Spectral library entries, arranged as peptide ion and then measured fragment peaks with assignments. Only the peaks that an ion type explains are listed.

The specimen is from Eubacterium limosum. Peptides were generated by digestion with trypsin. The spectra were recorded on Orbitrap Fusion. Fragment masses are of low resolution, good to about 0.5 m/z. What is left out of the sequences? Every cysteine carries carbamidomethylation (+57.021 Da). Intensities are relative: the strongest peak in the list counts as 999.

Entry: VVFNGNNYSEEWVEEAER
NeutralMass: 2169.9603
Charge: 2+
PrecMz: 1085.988
mz_array: [375.3, 633.5, 634.4, 732.4, 891.5, 918.5, 987.4, 1077.3, 1263.6, 1264.5, 1421.7, 1426.6, 1540.8, 1667.9, 1711.8]
intensity_array: [236, 931, 374, 644, 454, 779, 983, 324, 999, 264, 310, 498, 295, 472, 490]
label: ["y3", "y5", "y5 13C", "y6", "b8-NH3", "y7", "y16²⁺", "parent-H2O²⁺", "y10", "y10 13C", "b12-H2O", "y11", "y12", "b14", "y14"]
Probability: 0.99

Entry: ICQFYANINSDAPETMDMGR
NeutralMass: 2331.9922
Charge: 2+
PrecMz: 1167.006
mz_array: [478.4, 609.4, 710.3, 783.5, 880.5, 936.4, 937.5, 993.5, 1007.5, 1008.4, 1010.6, 1021.5, 1122.5, 1124.6, 1209.5, 1323.6, 1324.7, 1326.7, 1327.7, 1397.7, 1398.7, 1436.7, 1550.9, 1551.8, 1621.7, 1622.8, 1623.8, 1784.9, 1785.9, 1855.9, 1931.9]
intensity_array: [106, 70, 110, 88, 83, 999, 273, 126, 294, 153, 273, 172, 165, 83, 216, 719, 171, 197, 72, 410, 99, 68, 442, 84, 315, 90, 123, 132, 92, 84, 81]
label: ["y4", "y5", "y6", "b6", "b7-NH3", "y8", "y8 13C", "b8-NH3", "y9", "y9 13C", "b8", "y18-H2O²⁺", "y10", "b9", "y11", "y12", "y12 13C", "b11", "b11 13C", "b12", "b12 13C", "y13", "y14", "y14 13C", "y15", "y15 13C", "b14", "y16", "y16 13C", "b16", "y17"]
Probability: 0.99

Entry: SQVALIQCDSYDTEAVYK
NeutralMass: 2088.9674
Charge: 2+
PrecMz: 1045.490
mz_array: [386.1, 612.4, 740.4, 825.4, 988.5, 1075.4, 1190.5, 1191.4, 1350.4, 1351.5, 1461.5, 1478.6, 1479.6, 1591.7, 1592.8, 1610.6, 1704.6, 1780.8, 1781.6]
intensity_array: [162, 225, 244, 246, 158, 181, 341, 157, 555, 373, 385, 999, 561, 562, 235, 233, 262, 500, 172]
label: ["b4", "b6", "b7", "y7", "y8", "y9", "y10", "y10 13C", "y11", "y11 13C", "y12-NH3", "y12", "y12 13C", "y13", "y13 13C", "b14", "y14", "b16", "b16 13C"]
Probability: 0.99

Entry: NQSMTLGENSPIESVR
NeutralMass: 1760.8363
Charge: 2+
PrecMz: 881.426
mz_array: [443.1, 490.4, 657.4, 675.4, 700.4, 787.6, 844.6, 861.5, 901.5, 1030.6, 1062.6, 1087.6, 1088.7, 1200.7, 1272.5, 1301.8, 1302.7, 1401.8, 1432.9, 1520.0]
intensity_array: [124, 146, 237, 105, 330, 229, 139, 114, 223, 142, 173, 999, 350, 194, 137, 428, 182, 90, 137, 244]
label: ["b4-H2O", "y4", "b6-H2O", "b6", "y6", "y7", "b8-NH3", "b8", "y8", "y9", "b10", "y10", "y10 13C", "y11", "b12", "y12", "y12 13C", "b13", "y13", "y14"]
Probability: 0.99

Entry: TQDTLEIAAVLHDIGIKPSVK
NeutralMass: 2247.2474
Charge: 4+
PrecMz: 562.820
mz_array: [230.1, 421.4, 521.1, 547.5, 603.9, 674.0, 689.0, 704.6, 724.6, 801.5, 845.7]
intensity_array: [55, 183, 87, 135, 111, 999, 196, 57, 158, 41, 93]
label: ["b2", "y8²⁺", "y15³⁺", "y10²⁺", "y11²⁺", "y19³⁺", "y13²⁺", "b13²⁺", "y14²⁺", "b7", "y16²⁺"]
Probability: 0.99